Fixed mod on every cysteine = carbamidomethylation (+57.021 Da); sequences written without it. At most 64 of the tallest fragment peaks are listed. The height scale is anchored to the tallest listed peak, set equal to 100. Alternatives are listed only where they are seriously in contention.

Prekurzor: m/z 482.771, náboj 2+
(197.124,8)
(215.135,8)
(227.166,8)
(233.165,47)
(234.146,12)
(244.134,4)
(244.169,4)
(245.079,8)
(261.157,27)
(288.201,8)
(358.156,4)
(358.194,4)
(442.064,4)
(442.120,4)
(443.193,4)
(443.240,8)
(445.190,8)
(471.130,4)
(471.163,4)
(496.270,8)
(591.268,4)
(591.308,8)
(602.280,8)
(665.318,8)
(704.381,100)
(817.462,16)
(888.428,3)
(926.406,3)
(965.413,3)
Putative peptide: FLLEDISK (confidence 0.85); else FLEELVSK (confidence 0.05)
PTMs: none | Molecular formula: C45H73N9O14 | Matched intensity: 65% | Cleavages seen: 4 of 7 | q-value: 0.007 | Protein: Replication protein A subunit (LOC101512677, A0A1S2YR98) | Neutral mass: 963.527 Da
Marked peaks for the first candidate:
y2	234.146
y5	591.308
y6	704.381
y7	817.462
b2	261.157
a2	233.165
int(EDIS)	445.190

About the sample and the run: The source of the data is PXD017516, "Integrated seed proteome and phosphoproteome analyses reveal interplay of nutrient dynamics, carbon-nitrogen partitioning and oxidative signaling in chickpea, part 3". organism=Cicer arietinum. Protein digestion was performed with trypsin. The mass spectrometer used for acquisition was TripleTOF 6600.